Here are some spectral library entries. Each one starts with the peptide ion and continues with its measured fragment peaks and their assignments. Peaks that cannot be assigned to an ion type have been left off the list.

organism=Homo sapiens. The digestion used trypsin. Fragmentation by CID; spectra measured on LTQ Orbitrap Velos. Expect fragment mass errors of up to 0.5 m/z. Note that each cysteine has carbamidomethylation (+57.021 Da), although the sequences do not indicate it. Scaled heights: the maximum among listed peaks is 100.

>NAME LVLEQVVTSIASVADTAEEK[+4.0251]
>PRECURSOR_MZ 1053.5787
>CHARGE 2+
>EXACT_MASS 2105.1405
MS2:
[581.29,15] "y5"
[682.35,10] "b6"
[696.34,15] "y6"
[697.41,6] "y6 isotope"
[767.30,49] "y7"
[768.41,15] "y7 isotope"
[781.53,11] "b7"
[864.51,14] "b8-H2O"
[882.42,8] "b8"
[935.45,9] "y9-H2O"
[951.42,11] "b9-H2O"
[952.44,18] "b9-NH3"
[953.39,78] "y9"
[954.56,23] "y9 isotope"
[1006.41,8] "y10-H2O"
[1024.39,100] "y10"
[1025.42,29] "y10 isotope"
[1064.57,9] "b10-H2O"
[1119.48,8] "y11-H2O"
[1135.64,8] "b11-H2O"
[1137.49,27] "y11"
[1138.49,14] "y11 isotope"
[1153.60,36] "b11"
[1154.63,14] "b11 isotope"
[1222.58,10] "b12-H2O"
[1224.55,36] "y12"
[1225.53,17] "y12 isotope"
[1321.63,22] "b13-H2O"
[1325.54,41] "y13"
[1326.52,20] "y13 isotope"
[1339.75,14] "b13"
[1340.78,8] "b13 isotope"
[1406.64,9] "y14-H2O"
[1410.68,10] "b14"
[1411.72,6] "b14 isotope"
[1424.66,28] "y14"
[1425.69,12] "y14 isotope"
[1523.63,6] "y15"
[1680.83,10] "b17-NH3"
Confidence: 0.99